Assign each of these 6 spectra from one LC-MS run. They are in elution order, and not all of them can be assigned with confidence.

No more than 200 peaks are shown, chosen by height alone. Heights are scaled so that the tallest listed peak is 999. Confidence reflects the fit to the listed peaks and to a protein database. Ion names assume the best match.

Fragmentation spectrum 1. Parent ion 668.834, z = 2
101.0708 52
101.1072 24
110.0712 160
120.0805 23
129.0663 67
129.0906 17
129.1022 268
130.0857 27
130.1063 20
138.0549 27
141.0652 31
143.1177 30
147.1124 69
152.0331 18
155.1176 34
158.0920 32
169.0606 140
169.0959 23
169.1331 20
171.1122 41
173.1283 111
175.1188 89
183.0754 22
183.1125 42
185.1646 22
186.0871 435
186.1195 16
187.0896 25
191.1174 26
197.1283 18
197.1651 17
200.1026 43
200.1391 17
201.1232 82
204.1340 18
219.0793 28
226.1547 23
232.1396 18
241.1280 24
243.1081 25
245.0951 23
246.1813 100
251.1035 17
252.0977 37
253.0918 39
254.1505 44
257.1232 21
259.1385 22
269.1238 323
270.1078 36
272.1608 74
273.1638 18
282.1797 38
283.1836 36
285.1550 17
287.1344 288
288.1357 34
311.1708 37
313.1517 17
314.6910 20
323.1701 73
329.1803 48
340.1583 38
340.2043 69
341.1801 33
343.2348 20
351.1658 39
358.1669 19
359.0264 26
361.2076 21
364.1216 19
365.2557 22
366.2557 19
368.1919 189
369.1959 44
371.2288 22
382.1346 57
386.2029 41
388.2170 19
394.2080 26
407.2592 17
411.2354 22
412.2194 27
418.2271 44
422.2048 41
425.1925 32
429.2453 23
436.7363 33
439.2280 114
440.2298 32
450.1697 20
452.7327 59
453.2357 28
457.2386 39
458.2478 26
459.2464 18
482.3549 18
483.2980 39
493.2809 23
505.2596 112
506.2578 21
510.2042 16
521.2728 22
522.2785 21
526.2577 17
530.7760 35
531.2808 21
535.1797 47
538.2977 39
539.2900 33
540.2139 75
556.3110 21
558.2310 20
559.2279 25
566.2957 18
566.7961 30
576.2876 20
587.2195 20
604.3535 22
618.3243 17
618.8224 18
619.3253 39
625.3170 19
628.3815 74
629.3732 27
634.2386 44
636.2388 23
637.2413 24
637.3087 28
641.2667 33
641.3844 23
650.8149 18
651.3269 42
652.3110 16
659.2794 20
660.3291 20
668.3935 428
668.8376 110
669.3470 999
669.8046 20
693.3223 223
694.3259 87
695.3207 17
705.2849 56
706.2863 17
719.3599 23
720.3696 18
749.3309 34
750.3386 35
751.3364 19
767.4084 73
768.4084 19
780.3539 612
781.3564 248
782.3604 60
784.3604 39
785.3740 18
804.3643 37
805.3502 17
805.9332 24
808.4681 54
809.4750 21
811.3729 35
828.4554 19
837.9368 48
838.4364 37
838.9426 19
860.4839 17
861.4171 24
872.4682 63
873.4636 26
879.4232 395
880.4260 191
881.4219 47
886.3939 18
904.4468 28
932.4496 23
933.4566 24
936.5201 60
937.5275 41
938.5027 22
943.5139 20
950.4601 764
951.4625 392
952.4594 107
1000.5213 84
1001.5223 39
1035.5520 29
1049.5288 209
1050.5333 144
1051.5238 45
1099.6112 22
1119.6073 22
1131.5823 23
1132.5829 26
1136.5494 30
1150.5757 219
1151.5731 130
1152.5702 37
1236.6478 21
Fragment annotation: {"147.1124": "y1", "246.1813": "y2", "361.2076": "y3", "418.2271": "y4", "505.2596": "y5", "693.3223": "y7", "780.3539": "y8", "879.4232": "y9", "950.4601": "y10", "1049.5288": "y11", "1150.5757": "y12", "186.0871": "b2", "287.1344": "b3", "386.2029": "b4", "457.2386": "b5", "556.3110": "b6", "129.1022": "y1-H2O", "130.0857": "y1-NH3", "861.4171": "y9-H2O", "932.4496": "y10-H2O", "169.0606": "b2-NH3", "269.1238": "b3-H2O", "270.1078": "b3-NH3", "368.1919": "b4-H2O", "439.2280": "b5-H2O", "538.2977": "b6-H2O", "158.0920": "a2", "259.1385": "a3", "429.2453": "a5", "143.1177": "internal VA-CO", "171.1122": "internal VA", "173.1283": "internal TV-CO", "183.1125": "internal TV-H2O", "201.1232": "internal TV", "219.0793": "internal MS", "254.1505": "internal TVA-H2O", "272.1608": "internal TVA", "311.1708": "internal QTV-H2O", "329.1803": "internal QTV", "371.2288": "internal TVAV", "101.0708": "Imm-Q", "101.1072": "Imm-K", "130.1063": "y1-H2O isotope", "187.0896": "b2 isotope", "273.1638": "internal TVA isotope", "288.1357": "b3 isotope", "369.1959": "b4-H2O isotope", "440.2298": "b5-H2O isotope", "694.3259": "y7 isotope", "781.3564": "y8 isotope", "782.3604": "y8 2nd isotope", "880.4260": "y9 isotope", "881.4219": "y9 2nd isotope", "933.4566": "y10-H2O isotope", "951.4625": "y10 isotope", "952.4594": "y10 2nd isotope", "1050.5333": "y11 isotope", "1151.5731": "y12 isotope", "1152.5702": "y12 2nd isotope"}
Possible identities: {"GQTVAVSGMSGDVK picked at isotope +1": 0.99}

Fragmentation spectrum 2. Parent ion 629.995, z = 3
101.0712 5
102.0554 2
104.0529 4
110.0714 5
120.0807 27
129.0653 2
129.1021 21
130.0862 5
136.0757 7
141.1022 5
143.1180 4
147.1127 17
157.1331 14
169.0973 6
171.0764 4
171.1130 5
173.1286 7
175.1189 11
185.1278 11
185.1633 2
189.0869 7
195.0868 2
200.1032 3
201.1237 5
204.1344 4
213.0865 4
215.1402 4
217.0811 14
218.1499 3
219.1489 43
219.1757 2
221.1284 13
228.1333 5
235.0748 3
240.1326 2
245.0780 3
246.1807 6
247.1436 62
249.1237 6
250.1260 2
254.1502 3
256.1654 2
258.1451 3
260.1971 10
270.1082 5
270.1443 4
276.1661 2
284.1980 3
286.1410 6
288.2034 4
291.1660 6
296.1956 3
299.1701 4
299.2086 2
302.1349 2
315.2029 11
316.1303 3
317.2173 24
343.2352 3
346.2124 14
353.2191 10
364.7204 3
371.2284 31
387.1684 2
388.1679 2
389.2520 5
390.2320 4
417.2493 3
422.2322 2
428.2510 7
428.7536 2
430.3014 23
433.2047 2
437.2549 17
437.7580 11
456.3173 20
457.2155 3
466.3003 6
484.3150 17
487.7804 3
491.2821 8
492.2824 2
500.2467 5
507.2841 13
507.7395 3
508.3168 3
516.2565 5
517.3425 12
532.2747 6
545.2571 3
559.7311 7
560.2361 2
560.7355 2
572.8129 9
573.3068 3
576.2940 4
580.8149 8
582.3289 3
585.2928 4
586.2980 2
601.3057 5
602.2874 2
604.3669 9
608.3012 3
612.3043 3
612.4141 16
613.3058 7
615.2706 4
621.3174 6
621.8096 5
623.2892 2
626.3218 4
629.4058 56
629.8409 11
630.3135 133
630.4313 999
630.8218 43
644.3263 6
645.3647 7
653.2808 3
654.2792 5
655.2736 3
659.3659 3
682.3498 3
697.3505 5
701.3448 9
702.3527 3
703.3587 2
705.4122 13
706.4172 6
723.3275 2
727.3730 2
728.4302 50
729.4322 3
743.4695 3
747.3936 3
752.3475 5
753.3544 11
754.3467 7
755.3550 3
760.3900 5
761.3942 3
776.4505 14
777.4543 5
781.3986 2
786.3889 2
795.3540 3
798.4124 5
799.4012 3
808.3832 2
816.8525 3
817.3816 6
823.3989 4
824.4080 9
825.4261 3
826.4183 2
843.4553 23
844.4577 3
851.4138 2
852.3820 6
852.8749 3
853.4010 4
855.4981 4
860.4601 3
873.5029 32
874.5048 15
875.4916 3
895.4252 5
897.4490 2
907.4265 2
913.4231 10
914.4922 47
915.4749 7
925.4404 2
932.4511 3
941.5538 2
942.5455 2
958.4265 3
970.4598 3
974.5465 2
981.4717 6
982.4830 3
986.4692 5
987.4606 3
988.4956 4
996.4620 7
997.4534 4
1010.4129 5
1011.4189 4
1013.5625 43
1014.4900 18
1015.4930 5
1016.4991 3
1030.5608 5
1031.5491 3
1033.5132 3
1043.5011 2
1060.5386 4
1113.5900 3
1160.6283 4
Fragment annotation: {"147.1127": "y1", "204.1344": "y2", "291.1660": "y3", "390.2320": "y4", "491.2821": "y5", "604.3669": "y6", "705.4122": "y7", "776.4505": "y8", "873.5029": "y9", "437.2549": "y9^2", "974.5465": "y10", "487.7804": "y10^2", "217.0811": "b2", "545.2571": "b5", "644.3263": "b6", "701.3448": "b7", "913.4231": "b9", "457.2155": "b9^2", "507.7395": "b10^2", "129.1021": "y1-H2O", "130.0862": "y1-NH3", "855.4981": "y9-H2O", "428.2510": "y9-H2O^2", "727.3730": "y15-H2O^2", "270.1082": "b3-H2O", "996.4620": "b10-H2O", "189.0869": "a2", "254.1502": "internal VGP", "270.1443": "internal TPA", "286.1410": "internal EVG", "102.0554": "Imm-E", "428.7536": "y9-H2O^2 isotope", "437.7580": "y9^2 isotope", "492.2824": "y5 isotope", "702.3527": "b7 isotope", "703.3587": "b7 2nd isotope", "706.4172": "y7 isotope", "777.4543": "y8 isotope", "874.5048": "y9 isotope"}
Possible identities: {"TDAKEVGPDTPATITVSGK picked at isotope +1": 0.99}

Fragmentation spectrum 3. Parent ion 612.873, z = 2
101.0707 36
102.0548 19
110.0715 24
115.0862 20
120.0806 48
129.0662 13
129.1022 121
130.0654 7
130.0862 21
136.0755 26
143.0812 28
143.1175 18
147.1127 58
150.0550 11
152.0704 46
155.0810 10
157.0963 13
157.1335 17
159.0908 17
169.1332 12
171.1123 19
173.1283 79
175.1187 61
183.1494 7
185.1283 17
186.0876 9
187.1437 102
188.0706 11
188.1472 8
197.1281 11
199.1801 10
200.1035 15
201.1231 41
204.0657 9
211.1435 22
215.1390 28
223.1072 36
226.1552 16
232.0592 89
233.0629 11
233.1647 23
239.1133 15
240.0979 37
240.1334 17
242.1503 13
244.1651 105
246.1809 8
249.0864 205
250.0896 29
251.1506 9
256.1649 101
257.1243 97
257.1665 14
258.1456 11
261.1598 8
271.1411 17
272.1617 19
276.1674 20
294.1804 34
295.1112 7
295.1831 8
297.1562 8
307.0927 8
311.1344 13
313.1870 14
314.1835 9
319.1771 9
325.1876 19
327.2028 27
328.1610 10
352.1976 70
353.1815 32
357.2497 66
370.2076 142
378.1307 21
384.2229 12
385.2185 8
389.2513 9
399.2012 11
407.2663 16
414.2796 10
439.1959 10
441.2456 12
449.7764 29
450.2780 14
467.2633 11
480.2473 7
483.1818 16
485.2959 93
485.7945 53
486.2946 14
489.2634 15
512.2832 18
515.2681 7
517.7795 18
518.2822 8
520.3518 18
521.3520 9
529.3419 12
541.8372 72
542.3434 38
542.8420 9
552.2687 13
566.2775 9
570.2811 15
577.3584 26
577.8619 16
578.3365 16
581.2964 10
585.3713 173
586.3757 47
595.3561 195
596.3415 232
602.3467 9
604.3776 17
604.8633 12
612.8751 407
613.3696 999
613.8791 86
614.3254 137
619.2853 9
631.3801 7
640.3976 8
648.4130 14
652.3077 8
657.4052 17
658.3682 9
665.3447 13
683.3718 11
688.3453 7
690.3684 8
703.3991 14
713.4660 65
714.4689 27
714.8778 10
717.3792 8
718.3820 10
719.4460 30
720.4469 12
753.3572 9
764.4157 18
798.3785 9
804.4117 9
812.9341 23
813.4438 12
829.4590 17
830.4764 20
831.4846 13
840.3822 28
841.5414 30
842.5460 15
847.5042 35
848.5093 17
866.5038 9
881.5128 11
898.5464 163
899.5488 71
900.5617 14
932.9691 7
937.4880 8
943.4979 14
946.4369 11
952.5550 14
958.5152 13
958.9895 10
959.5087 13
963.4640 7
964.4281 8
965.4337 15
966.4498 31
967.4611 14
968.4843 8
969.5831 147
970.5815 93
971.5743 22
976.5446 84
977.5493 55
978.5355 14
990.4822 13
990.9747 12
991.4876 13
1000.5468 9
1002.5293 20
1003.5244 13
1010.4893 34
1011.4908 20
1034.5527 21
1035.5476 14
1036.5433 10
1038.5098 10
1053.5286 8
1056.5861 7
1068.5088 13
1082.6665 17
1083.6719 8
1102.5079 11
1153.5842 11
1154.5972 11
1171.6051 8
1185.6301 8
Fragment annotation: {"175.1187": "y1", "276.1674": "y2", "389.2513": "y3", "585.3713": "y5", "713.4660": "y6", "898.5464": "y8", "449.7764": "y8^2", "969.5831": "y9", "485.2959": "y9^2", "1082.6665": "y10", "541.8372": "y10^2", "577.3584": "y11^2", "143.0812": "b2", "256.1649": "b3", "327.2028": "b4", "384.2229": "b5", "512.2832": "b6", "881.5128": "y8-NH3", "952.5550": "y9-NH3", "115.0862": "a2", "612.8751": "precursor^2", "242.1503": "internal IAG", "257.1243": "internal AGQ", "313.1870": "internal AIAG", "314.1835": "internal GQK", "370.2076": "internal IAGQ", "385.2185": "internal AGQK", "101.0707": "Imm-Q", "257.1665": "b3 isotope", "450.2780": "y8^2 isotope", "485.7945": "y9^2 isotope", "486.2946": "y9^2 2nd isotope", "542.3434": "y10^2 isotope", "542.8420": "y10^2 2nd isotope", "577.8619": "y11^2 isotope", "586.3757": "y5 isotope", "714.4689": "y6 isotope", "899.5488": "y8 isotope", "970.5815": "y9 isotope", "1083.6719": "y10 isotope"}
Possible identities: {"AAIAGQKPVITR": 0.99}

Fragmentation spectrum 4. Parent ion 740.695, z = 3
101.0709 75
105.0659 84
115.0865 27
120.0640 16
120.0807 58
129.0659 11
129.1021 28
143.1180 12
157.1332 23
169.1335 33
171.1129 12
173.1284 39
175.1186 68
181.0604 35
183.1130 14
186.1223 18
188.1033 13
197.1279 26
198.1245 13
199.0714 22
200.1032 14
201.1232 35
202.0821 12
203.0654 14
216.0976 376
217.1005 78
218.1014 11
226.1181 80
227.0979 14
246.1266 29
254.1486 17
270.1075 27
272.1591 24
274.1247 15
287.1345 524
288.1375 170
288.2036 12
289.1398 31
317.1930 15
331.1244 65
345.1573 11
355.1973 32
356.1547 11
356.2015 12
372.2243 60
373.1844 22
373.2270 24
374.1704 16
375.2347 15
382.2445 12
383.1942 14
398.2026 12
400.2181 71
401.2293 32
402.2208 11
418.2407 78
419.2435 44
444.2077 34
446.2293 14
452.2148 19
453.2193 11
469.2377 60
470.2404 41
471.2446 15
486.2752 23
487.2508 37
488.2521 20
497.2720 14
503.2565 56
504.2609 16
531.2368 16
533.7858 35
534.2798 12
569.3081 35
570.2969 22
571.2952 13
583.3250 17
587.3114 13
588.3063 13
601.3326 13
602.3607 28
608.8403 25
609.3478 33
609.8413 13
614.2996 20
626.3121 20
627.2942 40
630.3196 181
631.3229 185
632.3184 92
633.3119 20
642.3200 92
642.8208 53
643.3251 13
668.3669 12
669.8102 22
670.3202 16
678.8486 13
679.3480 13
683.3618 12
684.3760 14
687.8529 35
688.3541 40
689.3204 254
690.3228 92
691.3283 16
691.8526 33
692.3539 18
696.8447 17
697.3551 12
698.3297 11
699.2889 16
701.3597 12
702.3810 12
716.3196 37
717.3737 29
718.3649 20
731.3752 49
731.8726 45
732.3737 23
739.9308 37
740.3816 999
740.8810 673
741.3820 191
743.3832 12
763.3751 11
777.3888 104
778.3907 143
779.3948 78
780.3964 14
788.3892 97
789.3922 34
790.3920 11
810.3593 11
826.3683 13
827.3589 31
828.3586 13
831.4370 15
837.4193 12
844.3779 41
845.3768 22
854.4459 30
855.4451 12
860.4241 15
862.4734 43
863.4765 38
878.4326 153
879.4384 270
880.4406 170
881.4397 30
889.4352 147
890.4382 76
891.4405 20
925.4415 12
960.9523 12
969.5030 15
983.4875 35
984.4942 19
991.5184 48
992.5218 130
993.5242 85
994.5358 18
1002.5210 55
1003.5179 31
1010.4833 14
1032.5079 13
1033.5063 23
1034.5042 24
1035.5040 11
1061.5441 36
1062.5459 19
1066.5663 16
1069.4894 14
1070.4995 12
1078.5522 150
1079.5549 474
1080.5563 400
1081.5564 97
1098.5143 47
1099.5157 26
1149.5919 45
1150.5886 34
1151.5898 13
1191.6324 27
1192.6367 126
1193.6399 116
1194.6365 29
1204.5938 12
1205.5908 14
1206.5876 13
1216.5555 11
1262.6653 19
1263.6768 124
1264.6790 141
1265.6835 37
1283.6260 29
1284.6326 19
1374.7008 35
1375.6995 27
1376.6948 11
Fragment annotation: {"175.1186": "y1", "317.1930": "y3", "503.2565": "y5", "689.3204": "y7", "788.3892": "y8", "889.4352": "y9", "1002.5210": "y10", "1149.5919": "y11", "1374.7008": "y13", "687.8529": "y13^2", "203.0654": "b2", "331.1244": "b3", "444.2077": "b4", "531.2368": "b5", "716.3196": "b7", "844.3779": "b8", "1069.4894": "b10", "1216.5555": "b11", "630.3196": "y12-H2O^2", "678.8486": "y13-H2O^2", "778.3907": "y15-H2O^2", "699.2889": "b7-NH3", "826.3683": "b8-H2O", "827.3589": "b8-NH3", "373.1844": "internal PQF", "101.0709": "Imm-Q", "120.0807": "Imm-F", "504.2609": "y5 isotope", "679.3480": "y13-H2O^2 isotope", "688.3541": "y13^2 isotope", "690.3228": "y7 isotope", "691.3283": "y7 2nd isotope", "789.3922": "y8 isotope", "790.3920": "y8 2nd isotope", "828.3586": "b8-NH3 isotope", "845.3768": "b8 isotope", "890.4382": "y9 isotope", "891.4405": "y9 2nd isotope", "1003.5179": "y10 isotope", "1070.4995": "b10 isotope", "1150.5886": "y11 isotope", "1151.5898": "y11 2nd isotope", "1375.6995": "y13 isotope", "1376.6948": "y13 2nd isotope"}
Possible identities: {"SDQLSNAQPQFLTVGEGEAAR picked at isotope +2": 0.95}

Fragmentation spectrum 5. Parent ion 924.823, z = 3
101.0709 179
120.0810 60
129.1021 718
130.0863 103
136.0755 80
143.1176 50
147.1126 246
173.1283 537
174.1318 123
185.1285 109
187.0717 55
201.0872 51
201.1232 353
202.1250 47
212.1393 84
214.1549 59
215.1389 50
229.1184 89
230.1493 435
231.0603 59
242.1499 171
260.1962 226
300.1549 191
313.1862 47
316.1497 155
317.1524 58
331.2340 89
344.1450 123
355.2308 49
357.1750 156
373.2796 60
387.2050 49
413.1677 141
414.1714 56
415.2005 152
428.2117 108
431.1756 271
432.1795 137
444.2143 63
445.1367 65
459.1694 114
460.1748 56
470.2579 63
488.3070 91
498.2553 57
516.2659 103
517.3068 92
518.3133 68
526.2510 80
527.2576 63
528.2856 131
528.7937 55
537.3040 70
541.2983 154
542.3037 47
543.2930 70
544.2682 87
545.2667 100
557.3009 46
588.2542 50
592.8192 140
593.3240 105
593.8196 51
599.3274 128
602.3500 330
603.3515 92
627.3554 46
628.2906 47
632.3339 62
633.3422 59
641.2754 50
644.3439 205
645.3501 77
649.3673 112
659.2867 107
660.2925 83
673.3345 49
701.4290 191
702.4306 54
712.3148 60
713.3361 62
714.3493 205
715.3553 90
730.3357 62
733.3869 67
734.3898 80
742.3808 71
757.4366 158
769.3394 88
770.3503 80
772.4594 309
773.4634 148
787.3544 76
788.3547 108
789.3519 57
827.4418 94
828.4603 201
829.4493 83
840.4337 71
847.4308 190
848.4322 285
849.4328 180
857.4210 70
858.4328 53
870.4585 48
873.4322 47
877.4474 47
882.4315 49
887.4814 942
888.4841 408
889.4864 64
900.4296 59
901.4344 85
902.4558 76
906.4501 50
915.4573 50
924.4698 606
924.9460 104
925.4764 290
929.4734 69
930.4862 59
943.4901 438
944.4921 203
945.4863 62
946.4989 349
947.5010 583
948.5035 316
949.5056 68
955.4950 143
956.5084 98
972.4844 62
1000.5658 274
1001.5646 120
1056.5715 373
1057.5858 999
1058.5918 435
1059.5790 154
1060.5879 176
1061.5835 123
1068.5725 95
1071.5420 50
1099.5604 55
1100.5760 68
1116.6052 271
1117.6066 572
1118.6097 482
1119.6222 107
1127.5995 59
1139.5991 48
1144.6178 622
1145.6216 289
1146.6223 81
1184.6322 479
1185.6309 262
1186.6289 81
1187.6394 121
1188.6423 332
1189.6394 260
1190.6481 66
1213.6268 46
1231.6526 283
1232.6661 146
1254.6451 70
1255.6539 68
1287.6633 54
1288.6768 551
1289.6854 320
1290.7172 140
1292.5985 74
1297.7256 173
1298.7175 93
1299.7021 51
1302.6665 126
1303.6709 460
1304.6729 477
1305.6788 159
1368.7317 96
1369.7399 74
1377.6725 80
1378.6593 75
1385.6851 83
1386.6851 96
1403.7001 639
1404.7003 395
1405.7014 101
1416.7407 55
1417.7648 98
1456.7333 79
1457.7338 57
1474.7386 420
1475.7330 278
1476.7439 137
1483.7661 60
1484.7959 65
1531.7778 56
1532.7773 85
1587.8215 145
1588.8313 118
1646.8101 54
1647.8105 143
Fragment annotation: {"147.1126": "y1", "260.1962": "y2", "373.2796": "y3", "488.3070": "y4", "602.3500": "y5", "772.4594": "y7", "887.4814": "y8", "1000.5658": "y9", "1057.5858": "y10", "1144.6178": "y11", "1231.6526": "y12", "1288.6768": "y13", "1403.7001": "y14", "1474.7386": "y15", "1587.8215": "y16", "230.1493": "b2", "644.3439": "b6", "828.4603": "b8", "943.4901": "b9", "1056.5715": "b10", "528.7937": "b10^2", "1184.6322": "b11", "592.8192": "b11^2", "1297.7256": "b12", "649.3673": "b12^2", "129.1021": "y1-H2O", "130.0863": "y1-NH3", "870.4585": "y8-NH3", "1127.5995": "y11-NH3", "1385.6851": "y14-H2O", "1456.7333": "y15-H2O", "212.1393": "b2-H2O", "733.3869": "b14-H2O^2", "877.4474": "b18-H2O^2", "185.1285": "internal LA", "187.0717": "internal AD", "201.1232": "internal DI-CO", "214.1549": "internal IQ-CO", "229.1184": "internal DI", "242.1499": "internal IQ", "300.1549": "internal LAD", "313.1862": "internal KPS", "355.2308": "internal IQL", "357.1750": "internal DIQ", "415.2005": "internal PSMV", "428.2117": "internal ADIQ", "470.2579": "internal DIQL", "528.2856": "internal PSMVL", "101.0709": "Imm-Q", "202.1250": "internal DI-CO isotope", "593.3240": "b11^2 isotope", "603.3515": "y5 isotope", "645.3501": "b6 isotope", "773.4634": "y7 isotope", "888.4841": "y8 isotope", "889.4864": "y8 2nd isotope", "944.4921": "b9 isotope", "1001.5646": "y9 isotope", "1058.5918": "y10 isotope", "1145.6216": "y11 isotope", "1146.6223": "y11 2nd isotope", "1185.6309": "b11 isotope", "1186.6289": "b11 2nd isotope", "1232.6661": "y12 isotope", "1289.6854": "y13 isotope", "1386.6851": "y14-H2O isotope", "1404.7003": "y14 isotope", "1405.7014": "y14 2nd isotope", "1457.7338": "y15-H2O isotope", "1475.7330": "y15 isotope", "1476.7439": "y15 2nd isotope", "1588.8313": "y16 isotope"}
Possible identities: {"TKPSMVLADIQLADGSSGIDAVNDILK picked at isotope +1": 0.99}

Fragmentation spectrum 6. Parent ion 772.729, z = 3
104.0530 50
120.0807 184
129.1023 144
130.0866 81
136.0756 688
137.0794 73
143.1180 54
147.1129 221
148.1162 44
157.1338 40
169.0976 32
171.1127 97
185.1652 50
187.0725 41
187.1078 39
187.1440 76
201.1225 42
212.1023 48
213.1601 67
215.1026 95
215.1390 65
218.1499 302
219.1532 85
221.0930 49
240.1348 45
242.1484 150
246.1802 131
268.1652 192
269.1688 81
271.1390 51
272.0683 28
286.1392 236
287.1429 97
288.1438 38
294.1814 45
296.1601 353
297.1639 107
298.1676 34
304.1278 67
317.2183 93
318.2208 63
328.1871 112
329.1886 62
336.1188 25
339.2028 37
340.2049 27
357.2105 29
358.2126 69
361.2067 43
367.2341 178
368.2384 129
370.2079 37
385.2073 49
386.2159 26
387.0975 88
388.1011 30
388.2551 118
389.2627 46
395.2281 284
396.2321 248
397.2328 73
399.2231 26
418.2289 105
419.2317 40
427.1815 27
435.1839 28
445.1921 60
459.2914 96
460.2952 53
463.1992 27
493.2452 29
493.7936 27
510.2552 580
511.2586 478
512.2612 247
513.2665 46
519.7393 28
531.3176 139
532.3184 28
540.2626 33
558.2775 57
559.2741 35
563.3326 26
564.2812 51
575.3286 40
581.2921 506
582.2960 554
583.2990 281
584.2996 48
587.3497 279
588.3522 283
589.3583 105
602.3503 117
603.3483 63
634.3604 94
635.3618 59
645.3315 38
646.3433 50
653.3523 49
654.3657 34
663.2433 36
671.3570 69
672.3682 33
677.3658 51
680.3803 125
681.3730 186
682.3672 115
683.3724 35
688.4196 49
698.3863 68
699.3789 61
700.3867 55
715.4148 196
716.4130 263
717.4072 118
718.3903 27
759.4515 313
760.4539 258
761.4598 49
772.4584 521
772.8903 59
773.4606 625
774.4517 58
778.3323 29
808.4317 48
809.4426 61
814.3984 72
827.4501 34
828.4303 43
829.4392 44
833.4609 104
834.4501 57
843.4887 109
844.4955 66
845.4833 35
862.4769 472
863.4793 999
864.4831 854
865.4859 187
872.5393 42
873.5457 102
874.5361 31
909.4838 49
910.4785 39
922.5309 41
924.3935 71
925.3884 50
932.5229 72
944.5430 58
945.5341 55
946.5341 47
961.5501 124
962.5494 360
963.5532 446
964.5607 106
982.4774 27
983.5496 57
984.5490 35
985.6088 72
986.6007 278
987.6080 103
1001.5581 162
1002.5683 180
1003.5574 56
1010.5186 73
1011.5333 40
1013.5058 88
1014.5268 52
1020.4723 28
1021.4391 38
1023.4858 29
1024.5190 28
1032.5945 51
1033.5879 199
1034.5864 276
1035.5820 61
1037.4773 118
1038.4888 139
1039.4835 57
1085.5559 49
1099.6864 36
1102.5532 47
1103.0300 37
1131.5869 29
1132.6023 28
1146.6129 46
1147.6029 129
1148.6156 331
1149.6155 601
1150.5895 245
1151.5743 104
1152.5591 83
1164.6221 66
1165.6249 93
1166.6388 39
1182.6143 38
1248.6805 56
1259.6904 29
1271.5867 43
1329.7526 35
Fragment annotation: {"147.1129": "y1", "246.1802": "y2", "361.2067": "y3", "418.2289": "y4", "531.3176": "y5", "602.3503": "y6", "843.4887": "y9", "944.5430": "y10", "1001.5581": "y11", "1164.6221": "y12", "435.1839": "b4", "924.3935": "b8", "1037.4773": "b9", "130.0866": "y1-NH3", "983.5496": "y11-H2O", "1146.6129": "y12-H2O", "1147.6029": "y12-NH3", "1259.6904": "y13-H2O", "809.4426": "y16-NH3^2", "663.2433": "b6-NH3", "129.1023": "a2", "104.0530": "Imm-M", "120.0807": "Imm-F", "136.0756": "Imm-Y", "137.0794": "Imm-Y isotope", "148.1162": "y1 isotope", "419.2317": "y4 isotope", "532.3184": "y5 isotope", "603.3483": "y6 isotope", "844.4955": "y9 isotope", "984.5490": "y11-H2O isotope", "1002.5683": "y11 isotope", "1038.4888": "b9 isotope", "1039.4835": "b9 2nd isotope", "1148.6156": "y12-NH3 isotope", "1149.6155": "y12-NH3 2nd isotope", "1165.6249": "y12 isotope"}
Possible identities: {"VGYDMNPFLLYGTAGLAIGDVK picked at isotope +2": 0.50, "VGYDMNPFLLYGTAGLALGDVK picked at isotope +2": 0.50}

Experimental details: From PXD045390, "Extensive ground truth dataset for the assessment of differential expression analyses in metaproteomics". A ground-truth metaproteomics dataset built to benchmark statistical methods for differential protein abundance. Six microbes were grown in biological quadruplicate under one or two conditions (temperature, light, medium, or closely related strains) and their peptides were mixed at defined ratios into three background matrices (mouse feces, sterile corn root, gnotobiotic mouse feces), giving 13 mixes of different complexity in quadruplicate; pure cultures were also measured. The peptides come from proteins digested with trypsin. Instrument: Orbitrap Exploris 480 (fragmentation by HCD).